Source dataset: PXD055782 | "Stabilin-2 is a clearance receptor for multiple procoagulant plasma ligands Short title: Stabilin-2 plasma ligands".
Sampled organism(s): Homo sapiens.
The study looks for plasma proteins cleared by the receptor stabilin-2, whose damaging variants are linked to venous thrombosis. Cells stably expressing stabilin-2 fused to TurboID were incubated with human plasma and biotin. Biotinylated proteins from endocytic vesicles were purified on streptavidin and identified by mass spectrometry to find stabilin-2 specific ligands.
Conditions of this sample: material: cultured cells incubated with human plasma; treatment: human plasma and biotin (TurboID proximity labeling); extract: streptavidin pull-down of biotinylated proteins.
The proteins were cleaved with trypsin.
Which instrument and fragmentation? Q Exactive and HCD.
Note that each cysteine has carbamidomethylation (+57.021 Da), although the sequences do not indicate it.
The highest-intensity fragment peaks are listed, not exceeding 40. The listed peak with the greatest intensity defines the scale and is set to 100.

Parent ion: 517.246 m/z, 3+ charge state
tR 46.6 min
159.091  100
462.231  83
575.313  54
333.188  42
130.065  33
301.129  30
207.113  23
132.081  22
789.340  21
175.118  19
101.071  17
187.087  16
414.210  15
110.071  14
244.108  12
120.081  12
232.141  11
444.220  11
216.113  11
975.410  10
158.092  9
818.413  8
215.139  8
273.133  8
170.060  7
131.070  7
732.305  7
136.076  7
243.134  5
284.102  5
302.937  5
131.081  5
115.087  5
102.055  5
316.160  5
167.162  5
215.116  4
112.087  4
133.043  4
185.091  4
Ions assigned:
  175.118 y1 +R
  232.141 y2 +G
  333.188 y3 +T
  462.231 y4 +E
  575.313 y5 +L
  818.413 y7 +GW
  301.129 b2 +YH
  414.210 b3 +L
  732.305 b6 +CSA
  789.340 b7 +G
  975.410 b8 +W
  158.092 y1-NH3
  215.116 y2-NH3
  316.160 y3-NH3
  444.220 y4-H2O
  273.133 a2
  215.139 int(LE-CO)
  216.113 int(GW-CO)
  243.134 int(LE)
  244.108 int(GW)
  102.055 immonium E
  110.071 immonium H
  112.087 immonium R-NH3
  133.043 immonium C(cam)
  136.076 immonium Y
  159.091 immonium W
Top candidate: YHLCSAGWLETGR
Confidence: 99%
Other candidates: -
PTMs: only the fixed ones | Chemical formula: C68H100N20O20S | Calculated mass: 1548.7143 Da | Intensity explained: 75% | Backbone bonds with an ion: 9 of 12 | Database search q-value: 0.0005 | Neutral mass: 1548.716 Da | Residues the ladder does not order: Y1-H2, C4-A6